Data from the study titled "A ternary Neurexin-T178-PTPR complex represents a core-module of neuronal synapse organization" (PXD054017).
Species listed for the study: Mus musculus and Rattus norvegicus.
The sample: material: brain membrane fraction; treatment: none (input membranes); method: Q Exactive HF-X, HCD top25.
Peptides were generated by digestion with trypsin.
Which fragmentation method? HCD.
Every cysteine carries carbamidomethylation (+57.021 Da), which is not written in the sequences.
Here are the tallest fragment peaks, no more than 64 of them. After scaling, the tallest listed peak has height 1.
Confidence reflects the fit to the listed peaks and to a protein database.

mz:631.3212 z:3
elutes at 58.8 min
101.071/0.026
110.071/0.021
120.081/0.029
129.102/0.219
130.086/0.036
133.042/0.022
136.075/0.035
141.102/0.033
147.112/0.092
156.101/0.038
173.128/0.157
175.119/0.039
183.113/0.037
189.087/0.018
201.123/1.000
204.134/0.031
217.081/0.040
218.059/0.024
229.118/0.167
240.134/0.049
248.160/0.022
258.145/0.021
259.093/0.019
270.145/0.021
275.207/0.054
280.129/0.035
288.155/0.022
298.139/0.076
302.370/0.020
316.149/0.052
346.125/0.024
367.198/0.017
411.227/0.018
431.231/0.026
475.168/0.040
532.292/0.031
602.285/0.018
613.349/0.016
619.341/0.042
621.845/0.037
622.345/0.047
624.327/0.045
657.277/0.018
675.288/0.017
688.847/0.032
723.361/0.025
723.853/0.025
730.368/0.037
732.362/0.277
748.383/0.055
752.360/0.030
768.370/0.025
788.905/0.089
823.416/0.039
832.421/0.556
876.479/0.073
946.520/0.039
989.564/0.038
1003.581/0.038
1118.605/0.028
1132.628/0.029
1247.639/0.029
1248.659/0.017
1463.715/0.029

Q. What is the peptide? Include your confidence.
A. DISISEEEIKESQEKK (confidence 0.99)

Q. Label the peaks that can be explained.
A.
a2: 201.123
y14++: 832.421
y12++: 732.362
y1-H2O: 129.102
b2: 229.118
y1: 147.112
y13++: 788.905
b3-H2O: 298.139
y7: 876.479
y6: 748.383
y2: 275.207
b3: 316.149
y10++: 624.327
y5: 619.341
internal SE: 217.081
internal SEEE: 475.168
y14-H2O++: 823.416
y8: 989.564
y6-H2O: 730.368
y1-NH3: 130.086
y11++: 688.847
y12: 1463.715
y10: 1247.639
y9: 1118.605
imm Q: 101.071
y12-H2O++: 723.361
y12-NH3++: 723.853
internal SEE: 346.125
a3: 288.155
y4-NH3++: 258.145
internal EE: 259.093
internal SE-CO: 189.087
b4-H2O: 411.227
y10 iso1: 1248.659

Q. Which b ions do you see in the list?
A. b2 and b3.

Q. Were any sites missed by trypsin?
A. Count: 2. Location: after K10 and K15.